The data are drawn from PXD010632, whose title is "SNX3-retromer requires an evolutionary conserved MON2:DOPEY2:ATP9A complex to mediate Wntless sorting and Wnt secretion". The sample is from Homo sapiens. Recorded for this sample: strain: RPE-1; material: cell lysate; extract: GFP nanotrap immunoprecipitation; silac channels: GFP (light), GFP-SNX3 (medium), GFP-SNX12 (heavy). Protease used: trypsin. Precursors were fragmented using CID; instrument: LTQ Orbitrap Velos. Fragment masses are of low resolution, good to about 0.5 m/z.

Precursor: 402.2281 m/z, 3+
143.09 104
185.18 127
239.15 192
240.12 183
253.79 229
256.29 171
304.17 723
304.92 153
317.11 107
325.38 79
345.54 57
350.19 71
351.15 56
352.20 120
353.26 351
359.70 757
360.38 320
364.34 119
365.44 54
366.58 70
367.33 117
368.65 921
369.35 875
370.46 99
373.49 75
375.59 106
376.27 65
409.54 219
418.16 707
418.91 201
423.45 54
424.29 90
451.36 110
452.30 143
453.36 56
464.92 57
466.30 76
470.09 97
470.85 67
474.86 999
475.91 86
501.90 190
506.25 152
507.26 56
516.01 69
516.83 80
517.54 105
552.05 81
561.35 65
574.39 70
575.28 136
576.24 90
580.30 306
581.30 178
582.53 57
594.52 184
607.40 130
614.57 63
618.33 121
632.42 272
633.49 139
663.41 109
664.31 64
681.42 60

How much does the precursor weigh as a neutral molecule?
M = (m/z − 1.00728) × 3 = 1203.662 Da.

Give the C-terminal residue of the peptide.
R, arginine.

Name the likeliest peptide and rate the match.
QQLVETHLAR[+10.0083]
Match confidence: almost certain, 99%

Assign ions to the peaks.
474.86 y8 2+, 368.65 y6 2+, 369.35 y3, 304.17 y5 2+, 418.16 y7 2+, 353.26 b3-NH3, 253.79 y4 2+, 239.15 b2-H2O or y2-NH3, 256.29 y2, 506.25 y4, 452.30 b4-NH3, 607.40 y5, 185.18 y1, 352.20 b3-H2O or y3-NH3, 451.36 b4-H2O, 317.11 y8 3+, 370.46 y3 M+1, 681.42 b6-H2O, 507.26 y4 M+1, 453.36 b4-NH3 M+1

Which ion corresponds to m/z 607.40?
m/z: 607.40 | Ion: y5 | Description: the last 5 residues (THLAR), charge 1+

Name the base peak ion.
m/z 474.86 corresponds to y8 2+, i.e. the last 8 residues (LVETHLAR), charge 2+.

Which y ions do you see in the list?
y1, y2, y3, y4, y5, y6, y7 and y8.